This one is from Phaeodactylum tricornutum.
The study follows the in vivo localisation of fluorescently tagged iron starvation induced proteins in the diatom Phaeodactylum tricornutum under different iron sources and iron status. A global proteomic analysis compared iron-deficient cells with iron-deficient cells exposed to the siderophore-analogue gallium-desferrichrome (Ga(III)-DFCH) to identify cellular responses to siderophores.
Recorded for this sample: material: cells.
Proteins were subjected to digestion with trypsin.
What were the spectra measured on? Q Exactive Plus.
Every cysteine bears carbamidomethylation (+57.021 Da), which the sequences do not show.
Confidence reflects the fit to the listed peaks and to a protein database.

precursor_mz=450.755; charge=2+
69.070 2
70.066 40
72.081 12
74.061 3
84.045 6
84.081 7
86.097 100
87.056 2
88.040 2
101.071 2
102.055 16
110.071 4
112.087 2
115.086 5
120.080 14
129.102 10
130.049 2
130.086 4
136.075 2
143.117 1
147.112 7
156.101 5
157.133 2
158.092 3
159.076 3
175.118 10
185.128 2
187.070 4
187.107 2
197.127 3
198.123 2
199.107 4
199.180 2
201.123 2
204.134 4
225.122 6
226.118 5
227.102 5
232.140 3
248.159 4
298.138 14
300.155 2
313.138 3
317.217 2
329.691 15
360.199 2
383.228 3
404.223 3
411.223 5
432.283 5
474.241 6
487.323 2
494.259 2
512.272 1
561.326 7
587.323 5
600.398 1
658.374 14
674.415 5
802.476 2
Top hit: [+42.0106]-SLPEALTK 0.99
Modified residues: acetylation on the N-terminus
Formula: C40H69N9O14
Theoretical neutral mass: 899.4964 Da
Bonds covered: 6 of 7
Observed mass: 899.495 Da
Order not shown by the fragments: A5-L6
Peak annotations: 147.112 (y1) | 248.159 (y2) | 432.283 (y4) | 561.326 (y5) | 658.374 (y6) | 329.691 (y6++) | 130.049 (b1) | 129.102 (y1-H2O) | 130.086 (y1-NH3) | 225.122 (b2-H2O) | 102.055 (a1) | 157.133 (internal AL-CO) | 185.128 (internal AL) | 199.107 (internal PE-CO) | 227.102 (internal PE) | 298.138 (internal PEA) | 411.223 (internal LPEA) | 512.272 (internal PEALT) | 70.066 (immonium P) | 74.061 (immonium T) | 84.045 (immonium E-H2O) | 84.081 (immonium K-NH3) | 86.097 (immonium L/I)